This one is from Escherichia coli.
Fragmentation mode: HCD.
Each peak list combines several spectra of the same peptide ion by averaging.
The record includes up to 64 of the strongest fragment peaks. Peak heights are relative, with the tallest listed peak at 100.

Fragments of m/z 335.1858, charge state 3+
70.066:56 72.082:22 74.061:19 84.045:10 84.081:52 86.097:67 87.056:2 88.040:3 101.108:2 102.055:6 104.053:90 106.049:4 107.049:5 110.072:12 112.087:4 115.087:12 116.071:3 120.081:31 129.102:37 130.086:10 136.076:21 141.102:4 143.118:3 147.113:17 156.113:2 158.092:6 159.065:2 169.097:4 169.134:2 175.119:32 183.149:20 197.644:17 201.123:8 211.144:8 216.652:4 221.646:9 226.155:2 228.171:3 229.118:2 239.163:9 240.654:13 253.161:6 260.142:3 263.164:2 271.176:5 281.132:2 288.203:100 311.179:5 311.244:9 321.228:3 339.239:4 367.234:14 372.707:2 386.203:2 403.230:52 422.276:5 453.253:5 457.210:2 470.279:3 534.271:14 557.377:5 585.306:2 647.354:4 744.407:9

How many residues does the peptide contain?
Length: 8 residues.

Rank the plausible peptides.
#1 MKPIMDLR - secure, 99%

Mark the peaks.
175.119: y1, 288.203: y2, 403.230: y3, 534.271: y4, 647.354: y5, 744.407: y6, 372.707: y6^2+, 260.142: b2, 470.279: b4, 158.092: y1-NH3, 271.176: y2-NH3, 386.203: y3-NH3, 453.253: b4-NH3, 183.149: int. PI-CO, 201.123: int. DL-CO, 211.144: int. PI, 226.155: int. KP, 229.118: int. DL, 339.239: int. KPI, 457.210: int. PIMD, 70.066: P immonium, 84.081: K-NH3 immonium, 86.097: L/I immonium, 88.040: D immonium, 101.108: K immonium, 104.053: M immonium, 112.087: R-NH3 immonium

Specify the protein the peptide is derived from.
Dihydrolipoyllysine-residue succinyltransferase component of 2-oxoglutarate dehydrogenase complex (sucB, P0AFG6), residues 210 to 217.